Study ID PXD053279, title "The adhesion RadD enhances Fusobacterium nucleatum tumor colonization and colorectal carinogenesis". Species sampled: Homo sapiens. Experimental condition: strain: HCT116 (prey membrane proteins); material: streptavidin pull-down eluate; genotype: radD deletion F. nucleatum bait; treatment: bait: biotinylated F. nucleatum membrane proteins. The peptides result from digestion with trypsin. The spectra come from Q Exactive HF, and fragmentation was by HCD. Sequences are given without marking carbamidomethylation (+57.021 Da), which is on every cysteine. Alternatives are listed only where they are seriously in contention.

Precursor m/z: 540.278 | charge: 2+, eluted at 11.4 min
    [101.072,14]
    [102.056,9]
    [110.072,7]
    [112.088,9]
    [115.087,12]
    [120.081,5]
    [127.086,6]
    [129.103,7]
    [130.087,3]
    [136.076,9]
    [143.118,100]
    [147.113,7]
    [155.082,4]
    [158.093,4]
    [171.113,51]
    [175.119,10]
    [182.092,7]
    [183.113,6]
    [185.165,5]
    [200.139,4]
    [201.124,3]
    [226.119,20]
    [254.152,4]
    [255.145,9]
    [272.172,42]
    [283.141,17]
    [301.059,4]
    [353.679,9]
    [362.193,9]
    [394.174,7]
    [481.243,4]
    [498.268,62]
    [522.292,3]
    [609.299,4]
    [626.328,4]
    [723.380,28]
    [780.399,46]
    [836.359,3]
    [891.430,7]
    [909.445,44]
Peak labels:
175.119: y1
272.172: y2
498.268: y4
626.328: y5
723.380: y6
362.193: y6++
780.399: y7
909.445: y8
171.113: b2
158.093: y1-NH3
255.145: y2-NH3
481.243: y4-NH3
609.299: y5-NH3
353.679: y6-NH3++
891.430: y8-H2O
143.118: a2
127.086: internal-GP-CO
155.082: internal-GP
226.119: internal-PQ
283.141: internal-GPQ
101.072: immonium Q
102.056: immonium E
112.088: immonium R-NH3
Ranked matches:
1. AVEGPQPEPR (99%)
Modifications: none
Calculated monoisotopic mass: 1078.5407 Da
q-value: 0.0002
Taxon: Homo sapiens
Neutral mass: 1078.541 Da
Peptide ends: one end was not made by the enzyme